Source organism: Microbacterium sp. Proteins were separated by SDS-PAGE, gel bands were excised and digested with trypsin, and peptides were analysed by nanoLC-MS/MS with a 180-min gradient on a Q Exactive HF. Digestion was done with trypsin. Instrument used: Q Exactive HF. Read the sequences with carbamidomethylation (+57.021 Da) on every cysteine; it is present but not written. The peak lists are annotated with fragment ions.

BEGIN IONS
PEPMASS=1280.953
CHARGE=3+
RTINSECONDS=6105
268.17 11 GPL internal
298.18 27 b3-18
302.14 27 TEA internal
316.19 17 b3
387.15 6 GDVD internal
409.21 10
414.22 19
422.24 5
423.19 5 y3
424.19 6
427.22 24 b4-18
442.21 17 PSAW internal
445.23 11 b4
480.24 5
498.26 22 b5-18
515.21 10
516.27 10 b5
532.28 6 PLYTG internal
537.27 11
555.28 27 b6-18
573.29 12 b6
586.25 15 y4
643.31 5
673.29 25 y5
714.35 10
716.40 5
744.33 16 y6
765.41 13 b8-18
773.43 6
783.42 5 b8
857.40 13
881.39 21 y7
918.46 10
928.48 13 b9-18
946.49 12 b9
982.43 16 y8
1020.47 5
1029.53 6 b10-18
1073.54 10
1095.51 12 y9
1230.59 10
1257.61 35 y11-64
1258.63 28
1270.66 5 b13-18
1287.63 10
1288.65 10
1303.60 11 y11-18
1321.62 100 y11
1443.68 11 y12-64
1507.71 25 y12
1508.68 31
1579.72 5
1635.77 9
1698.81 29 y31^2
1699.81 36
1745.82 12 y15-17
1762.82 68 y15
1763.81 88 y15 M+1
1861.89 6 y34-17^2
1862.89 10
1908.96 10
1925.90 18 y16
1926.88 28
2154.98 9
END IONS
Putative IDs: {"TLTEAGPLYTGLAQGDVDIYPSAWPELTHASYM[Oxidation]EK": "confident"}
Formula: C173H258N40O57S
Intensity explained: 71%
Cleavages seen: 17 of 34
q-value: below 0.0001
Order not shown by the fragments: T1-T3, P7-L8, T10-I19, P21-A23, P25-E26, M33-K35